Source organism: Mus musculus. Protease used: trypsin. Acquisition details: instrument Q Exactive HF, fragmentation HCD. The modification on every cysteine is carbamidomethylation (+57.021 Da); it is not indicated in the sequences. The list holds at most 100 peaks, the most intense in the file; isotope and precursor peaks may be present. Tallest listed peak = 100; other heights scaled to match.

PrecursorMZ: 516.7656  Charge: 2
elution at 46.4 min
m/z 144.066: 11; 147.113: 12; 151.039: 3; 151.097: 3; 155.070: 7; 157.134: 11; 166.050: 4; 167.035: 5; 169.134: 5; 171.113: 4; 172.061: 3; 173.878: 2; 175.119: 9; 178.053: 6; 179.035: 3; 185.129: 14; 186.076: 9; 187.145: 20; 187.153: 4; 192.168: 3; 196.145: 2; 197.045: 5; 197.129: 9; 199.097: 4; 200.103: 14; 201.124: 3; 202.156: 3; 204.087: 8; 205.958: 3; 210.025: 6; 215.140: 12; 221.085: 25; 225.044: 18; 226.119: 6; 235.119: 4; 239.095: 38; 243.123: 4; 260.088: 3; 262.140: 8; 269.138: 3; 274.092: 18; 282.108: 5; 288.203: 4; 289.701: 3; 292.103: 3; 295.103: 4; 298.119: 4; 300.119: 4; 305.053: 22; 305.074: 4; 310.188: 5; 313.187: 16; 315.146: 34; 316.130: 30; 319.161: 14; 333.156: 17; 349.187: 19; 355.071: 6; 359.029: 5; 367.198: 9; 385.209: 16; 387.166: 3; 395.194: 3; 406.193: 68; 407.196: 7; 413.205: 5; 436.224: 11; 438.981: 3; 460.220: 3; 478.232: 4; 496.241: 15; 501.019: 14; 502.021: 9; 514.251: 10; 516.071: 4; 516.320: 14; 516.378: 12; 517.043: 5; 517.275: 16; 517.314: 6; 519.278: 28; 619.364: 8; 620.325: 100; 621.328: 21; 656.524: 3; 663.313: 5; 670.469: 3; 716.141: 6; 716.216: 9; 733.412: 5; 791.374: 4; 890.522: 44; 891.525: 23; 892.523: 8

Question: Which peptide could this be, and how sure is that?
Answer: [Gln->pyro-Glu]-QSTITISGDK (confidence 0.99)

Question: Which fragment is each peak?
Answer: 620.33 y6, 406.19 y4, 519.28 y5, 621.33 y6 isotope, 385.21 a4, 496.24 b5-H2O, 319.16 y3, 147.11 y1, 514.25 b5, 262.14 y2, 407.20 y4 isotope, 733.41 y7, 282.11 b3-H2O, 413.21 b4, 300.12 b3, 395.19 b4-H2O, 260.09 int(SGD)

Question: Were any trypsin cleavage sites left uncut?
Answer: None.

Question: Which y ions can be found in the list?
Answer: y1, y2, y3, y4, y5, y6 and y7.

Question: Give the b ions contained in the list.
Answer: b3, b4 and b5.

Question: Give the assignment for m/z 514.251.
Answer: Peak m/z 514.251 -> b5: the first 5 residues (QSTIT), charge 1+.